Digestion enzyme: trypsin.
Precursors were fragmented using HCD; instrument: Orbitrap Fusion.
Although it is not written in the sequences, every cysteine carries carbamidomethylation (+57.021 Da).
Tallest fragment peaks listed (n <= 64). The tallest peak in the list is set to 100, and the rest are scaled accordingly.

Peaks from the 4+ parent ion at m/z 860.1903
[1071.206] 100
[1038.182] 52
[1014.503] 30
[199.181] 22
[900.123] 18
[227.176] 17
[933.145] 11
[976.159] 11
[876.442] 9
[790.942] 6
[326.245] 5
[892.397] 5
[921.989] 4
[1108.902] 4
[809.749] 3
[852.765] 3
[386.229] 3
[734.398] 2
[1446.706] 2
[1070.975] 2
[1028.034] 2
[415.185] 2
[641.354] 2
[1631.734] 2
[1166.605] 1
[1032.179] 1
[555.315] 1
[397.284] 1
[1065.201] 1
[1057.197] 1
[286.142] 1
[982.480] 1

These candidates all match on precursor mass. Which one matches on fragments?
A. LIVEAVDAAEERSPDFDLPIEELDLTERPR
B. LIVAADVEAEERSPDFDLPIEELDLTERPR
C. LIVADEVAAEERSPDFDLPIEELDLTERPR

It is C, LIVADEVAAEERSPDFDLPIEELDLTERPR. b and y ions with a match: 14 for A, 15 for B and 19 for C.

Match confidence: almost certain
Assignments: a2 (199.181) | b2 (227.176) | int VAD (286.142) | b3 (326.245) | y6^2 (386.229) | b4 (397.284) | int VADE (415.185) | b6 (641.354) | y12^2 (734.398) | y13^2 (790.942) | y20^3 (809.749) | y21^3 (852.765) | y22^3 (876.442) | y23^3 (900.123) | y15^2 (921.989) | y24^3 (933.145) | y25^3 (976.159) | y26^3 (1014.503) | y17^2 (1028.034) | y27^3 (1038.182) | y28^3 (1071.206) | y29^3 (1108.902)